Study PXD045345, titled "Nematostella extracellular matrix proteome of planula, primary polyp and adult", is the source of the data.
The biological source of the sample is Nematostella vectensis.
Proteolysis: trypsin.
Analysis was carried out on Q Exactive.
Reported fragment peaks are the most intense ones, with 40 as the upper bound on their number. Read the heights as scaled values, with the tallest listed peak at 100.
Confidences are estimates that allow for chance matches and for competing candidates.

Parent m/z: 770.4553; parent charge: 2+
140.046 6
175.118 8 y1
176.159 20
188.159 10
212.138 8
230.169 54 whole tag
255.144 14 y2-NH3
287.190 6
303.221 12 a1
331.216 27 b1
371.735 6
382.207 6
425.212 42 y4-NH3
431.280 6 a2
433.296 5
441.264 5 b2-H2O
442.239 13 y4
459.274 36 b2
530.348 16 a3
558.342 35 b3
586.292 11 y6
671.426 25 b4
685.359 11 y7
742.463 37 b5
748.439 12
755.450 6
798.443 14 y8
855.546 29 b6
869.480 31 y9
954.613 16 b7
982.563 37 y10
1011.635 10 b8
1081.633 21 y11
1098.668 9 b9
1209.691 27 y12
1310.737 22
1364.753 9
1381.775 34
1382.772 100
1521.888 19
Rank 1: [TMT6plex]-TQVIAIVGSP[Oxidation]GPR
Confidence in the match: leaning
Precursor neutral mass: 1538.896 Da